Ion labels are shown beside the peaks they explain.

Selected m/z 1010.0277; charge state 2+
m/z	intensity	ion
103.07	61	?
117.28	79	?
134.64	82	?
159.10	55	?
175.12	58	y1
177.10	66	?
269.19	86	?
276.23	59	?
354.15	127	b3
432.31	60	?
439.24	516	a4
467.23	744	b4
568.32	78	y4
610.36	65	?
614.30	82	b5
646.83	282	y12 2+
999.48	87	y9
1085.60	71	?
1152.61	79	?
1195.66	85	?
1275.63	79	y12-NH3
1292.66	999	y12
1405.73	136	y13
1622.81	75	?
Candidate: C[Pyro-carbamidomethyl]PLIFLPPVSGTADVFFR, probability 40%

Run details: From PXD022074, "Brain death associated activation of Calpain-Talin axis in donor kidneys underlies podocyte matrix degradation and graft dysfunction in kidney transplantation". Sample: Homo sapiens. Recorded for this sample: run type: fraction series; material: kidney cortex biopsy, pooled; fraction: gel slice 17. Cleavage enzyme: trypsin. The experiment used Q Exactive HF as its mass spectrometer.